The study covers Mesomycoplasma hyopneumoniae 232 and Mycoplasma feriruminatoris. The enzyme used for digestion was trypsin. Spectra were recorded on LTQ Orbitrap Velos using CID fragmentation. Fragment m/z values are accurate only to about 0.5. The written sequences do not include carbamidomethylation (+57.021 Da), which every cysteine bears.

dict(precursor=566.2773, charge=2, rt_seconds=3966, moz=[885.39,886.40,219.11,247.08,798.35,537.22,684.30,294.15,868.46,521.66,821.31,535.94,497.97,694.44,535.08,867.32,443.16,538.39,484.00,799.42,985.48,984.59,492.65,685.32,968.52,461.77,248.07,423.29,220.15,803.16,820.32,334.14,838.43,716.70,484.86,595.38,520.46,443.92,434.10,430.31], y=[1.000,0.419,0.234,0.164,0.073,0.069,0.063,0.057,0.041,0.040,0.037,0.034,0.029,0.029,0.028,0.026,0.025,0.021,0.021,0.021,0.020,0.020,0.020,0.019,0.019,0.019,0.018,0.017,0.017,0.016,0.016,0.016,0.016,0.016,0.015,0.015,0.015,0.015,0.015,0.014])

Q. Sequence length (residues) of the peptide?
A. 9 residues.

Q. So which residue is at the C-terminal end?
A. Lysine, written K.

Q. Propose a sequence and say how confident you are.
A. FVSNFNEFK
Conf.: almost certain

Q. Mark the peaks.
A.
885.39  y7
886.40  y7 isotope
219.11  a2
247.08  b2
798.35  y6
537.22  y4
684.30  y5
294.15  y2
868.46  y7-NH3
821.31  b7-NH3
867.32  y7-H2O
443.16  y7++
538.39  y4 isotope
799.42  y6 isotope
685.32  y5 isotope

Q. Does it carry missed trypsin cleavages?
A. No site was missed.

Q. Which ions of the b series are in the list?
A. b2.

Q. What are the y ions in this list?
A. y2, y4, y5, y6 and y7.

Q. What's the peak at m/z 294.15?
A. m/z 294.15 is labelled y2, which refers to the last 2 residues (FK), charge 1+.